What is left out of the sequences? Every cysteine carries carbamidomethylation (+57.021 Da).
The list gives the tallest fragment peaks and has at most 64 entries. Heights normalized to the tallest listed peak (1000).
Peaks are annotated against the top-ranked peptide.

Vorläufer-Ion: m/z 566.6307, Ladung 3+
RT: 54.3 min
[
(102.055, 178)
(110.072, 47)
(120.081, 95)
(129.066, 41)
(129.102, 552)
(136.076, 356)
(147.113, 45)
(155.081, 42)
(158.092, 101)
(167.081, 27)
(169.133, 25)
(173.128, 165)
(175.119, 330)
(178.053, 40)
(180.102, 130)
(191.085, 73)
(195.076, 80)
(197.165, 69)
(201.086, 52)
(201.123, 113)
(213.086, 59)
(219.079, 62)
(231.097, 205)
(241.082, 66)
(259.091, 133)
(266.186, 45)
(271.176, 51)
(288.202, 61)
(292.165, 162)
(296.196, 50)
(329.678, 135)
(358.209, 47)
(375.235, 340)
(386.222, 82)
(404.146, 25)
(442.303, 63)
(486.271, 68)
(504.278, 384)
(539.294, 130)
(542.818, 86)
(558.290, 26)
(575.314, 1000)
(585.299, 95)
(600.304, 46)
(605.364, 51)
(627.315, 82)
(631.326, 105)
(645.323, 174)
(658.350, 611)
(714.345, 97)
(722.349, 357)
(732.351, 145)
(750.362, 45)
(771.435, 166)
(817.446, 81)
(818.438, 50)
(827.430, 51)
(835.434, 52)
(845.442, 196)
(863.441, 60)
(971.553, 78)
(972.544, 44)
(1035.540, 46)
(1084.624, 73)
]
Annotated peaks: [(175.119, "y1+ +R"), (288.202, "y2+ +L"), (375.235, "y3+ +S"), (504.278, "y4+ +E"), (575.314, "y5+ +A"), (722.349, "y6+ +M[+15.9949]"), (835.434, "y7+ +L"), (1035.540, "y9+ +SL"), (259.091, "b2+ +EE"), (750.362, "b6+"), (863.441, "b7+ +L"), (158.092, "y1-NH3+"), (271.176, "y2-NH3+"), (358.209, "y3-NH3+"), (486.271, "y4-H2O+"), (558.290, "y5-NH3+"), (658.350, "y6-CH4SO+"), (771.435, "y7-CH4SO+"), (971.553, "y9-CH4SO+"), (241.082, "b2-H2O+"), (404.146, "b3-H2O+"), (645.323, "b5-H2O+"), (732.351, "b6-H2O+"), (845.442, "b7-H2O+"), (102.055, "a1+"), (231.097, "a2+"), (173.128, "int(LS-CO)"), (191.085, "int(M[+15.9949]A-CO)"), (201.086, "int(AE)"), (201.123, "int(LS)"), (219.079, "int(M[+15.9949]A)"), (292.165, "int(YK)"), (442.303, "int(KLSL)"), (136.076, "Y immonium")]
Call: EEYKLSLLM[+15.9949]AESLR
Confidence: very high, 99%
Modifications: oxidation on M9
Error: -0.2 ppm
Backbone bonds with an ion: 10 of 13
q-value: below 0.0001
Order not shown by the fragments: Y3-L5

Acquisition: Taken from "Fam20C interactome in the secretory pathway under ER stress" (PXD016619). This sample is of Homo sapiens origin. Conditions of this sample: strain: HepG2; material: cells; genotype: FLAG-tagged Fam20C overexpression; extract: anti-FLAG immunoprecipitation, in-gel digest. Digestion enzyme: trypsin. Peptides were fragmented with HCD and the spectra were recorded on Q Exactive.